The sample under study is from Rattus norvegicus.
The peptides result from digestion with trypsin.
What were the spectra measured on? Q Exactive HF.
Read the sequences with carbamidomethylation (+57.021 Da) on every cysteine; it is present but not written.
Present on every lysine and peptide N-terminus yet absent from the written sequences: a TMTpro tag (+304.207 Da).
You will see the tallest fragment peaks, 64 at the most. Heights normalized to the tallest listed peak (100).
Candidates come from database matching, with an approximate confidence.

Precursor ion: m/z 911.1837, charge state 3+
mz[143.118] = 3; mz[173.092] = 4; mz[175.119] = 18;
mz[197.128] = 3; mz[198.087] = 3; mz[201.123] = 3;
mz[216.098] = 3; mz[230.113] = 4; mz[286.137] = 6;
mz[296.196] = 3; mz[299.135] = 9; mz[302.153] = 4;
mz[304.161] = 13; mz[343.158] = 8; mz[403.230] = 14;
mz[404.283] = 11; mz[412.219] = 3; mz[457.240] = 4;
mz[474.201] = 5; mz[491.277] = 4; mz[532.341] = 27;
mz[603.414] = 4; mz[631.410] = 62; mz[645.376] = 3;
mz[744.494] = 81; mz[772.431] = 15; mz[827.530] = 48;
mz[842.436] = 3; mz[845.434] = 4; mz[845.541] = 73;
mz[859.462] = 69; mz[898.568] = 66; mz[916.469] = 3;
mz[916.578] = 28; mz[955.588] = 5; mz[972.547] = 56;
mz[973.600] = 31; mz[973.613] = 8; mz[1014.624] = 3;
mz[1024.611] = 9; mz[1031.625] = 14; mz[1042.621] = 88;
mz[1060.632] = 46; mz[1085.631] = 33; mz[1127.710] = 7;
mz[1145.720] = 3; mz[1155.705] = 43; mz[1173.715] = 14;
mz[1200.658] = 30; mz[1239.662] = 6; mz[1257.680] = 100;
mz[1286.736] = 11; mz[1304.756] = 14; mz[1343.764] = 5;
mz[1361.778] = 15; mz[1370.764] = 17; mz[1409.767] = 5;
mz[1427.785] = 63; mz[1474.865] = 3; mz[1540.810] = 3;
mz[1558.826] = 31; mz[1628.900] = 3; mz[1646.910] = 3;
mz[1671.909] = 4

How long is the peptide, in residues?
23 residues.

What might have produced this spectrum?
* VQVLTAGSLMGLGDIISQQLVER 0.99

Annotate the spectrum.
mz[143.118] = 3 ?; mz[173.092] = 4 internal-TA; mz[175.119] = 18 y1+;
mz[197.128] = 3 ?; mz[198.087] = 3 internal-SQ-H2O; mz[201.123] = 3 internal-SL;
mz[216.098] = 3 internal-SQ; mz[230.113] = 4 internal-TAG; mz[286.137] = 6 internal-LGD;
mz[296.196] = 3 ?; mz[299.135] = 9 ?; mz[302.153] = 4 internal-LMG;
mz[304.161] = 13 y2+; mz[343.158] = 8 ?; mz[403.230] = 14 y3+;
mz[404.283] = 11 b1+; mz[412.219] = 3 ?; mz[457.240] = 4 internal-ISQQ;
mz[474.201] = 5 ?; mz[491.277] = 4 ?; mz[532.341] = 27 b2+;
mz[603.414] = 4 a3+; mz[631.410] = 62 b3+; mz[645.376] = 3 ?;
mz[744.494] = 81 b4+; mz[772.431] = 15 y6+; mz[827.530] = 48 b5-H2O+;
mz[842.436] = 3 y7-NH3+; mz[845.434] = 4 ?; mz[845.541] = 73 b5+;
mz[859.462] = 69 y7+; mz[898.568] = 66 b6-H2O+; mz[916.469] = 3 ?;
mz[916.578] = 28 b6+; mz[955.588] = 5 b7-H2O+; mz[972.547] = 56 y8+;
mz[973.600] = 31 b7+; mz[973.613] = 8 ?; mz[1014.624] = 3 ?;
mz[1024.611] = 9 ?; mz[1031.625] = 14 ?; mz[1042.621] = 88 b8-H2O+;
mz[1060.632] = 46 b8+; mz[1085.631] = 33 y9+; mz[1127.710] = 7 ?;
mz[1145.720] = 3 a9+; mz[1155.705] = 43 b9-H2O+; mz[1173.715] = 14 b9+;
mz[1200.658] = 30 y10+; mz[1239.662] = 6 y11-H2O+; mz[1257.680] = 100 y11+;
mz[1286.736] = 11 b10-H2O+; mz[1304.756] = 14 b10+; mz[1343.764] = 5 b11-H2O+;
mz[1361.778] = 15 b11+; mz[1370.764] = 17 y12+; mz[1409.767] = 5 y13-H2O+;
mz[1427.785] = 63 y13+; mz[1474.865] = 3 b12+; mz[1540.810] = 3 y14-H2O+;
mz[1558.826] = 31 y14+; mz[1628.900] = 3 b14-H2O+; mz[1646.910] = 3 b14+;
mz[1671.909] = 4 y15+

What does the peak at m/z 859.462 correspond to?
m/z 859.462 is labelled y7+, which refers to the last 7 residues (SQQLVER), charge 1+.

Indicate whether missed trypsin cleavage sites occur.
The peptide contains none.

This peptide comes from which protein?
Mitochondrial inner membrane protein Mpv17 (Mpv17, Q5BK62), residues 18 to 40.

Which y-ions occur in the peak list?
y1, y2, y3, y6, y7, y8, y9, y10, y11, y12, y13, y14 and y15.